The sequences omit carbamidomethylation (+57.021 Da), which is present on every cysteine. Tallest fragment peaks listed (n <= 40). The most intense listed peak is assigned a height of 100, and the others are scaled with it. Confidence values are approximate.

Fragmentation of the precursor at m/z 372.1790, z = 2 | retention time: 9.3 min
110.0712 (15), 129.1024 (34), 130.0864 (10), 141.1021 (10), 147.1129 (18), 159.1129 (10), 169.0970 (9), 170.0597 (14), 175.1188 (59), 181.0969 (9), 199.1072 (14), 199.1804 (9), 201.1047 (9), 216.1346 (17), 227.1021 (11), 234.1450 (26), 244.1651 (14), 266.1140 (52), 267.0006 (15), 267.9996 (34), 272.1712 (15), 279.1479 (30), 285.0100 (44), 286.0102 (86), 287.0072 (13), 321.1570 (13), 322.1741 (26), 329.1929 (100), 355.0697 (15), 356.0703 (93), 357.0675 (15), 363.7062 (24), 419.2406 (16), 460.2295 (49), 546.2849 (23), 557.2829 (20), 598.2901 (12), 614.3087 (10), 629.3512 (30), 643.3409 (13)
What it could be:
- EGPMGPR 0.99
Chemical formula: C30H50N10O10S | Precursor error: +0.3 ppm | Bonds covered: 6 of 6 | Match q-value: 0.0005 | From protein: Collagen alpha-1(XVII) chain (COL17A1, A6QPB3) | Residues: 632-638 | Protein's organism: Bos taurus | Neutral mass: 742.343 Da
Fragment matches: 175.1188 [y1], 272.1712 [y2], 329.1929 [y3], 460.2295 [y4], 557.2829 [y5], 279.1479 [y5++], 614.3087 [y6], 266.1140 [b3-H2O]

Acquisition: Sample organism: Bos taurus. Proteolytic enzyme: trypsin. The instrument was Q Exactive HF, and the fragmentation method was HCD.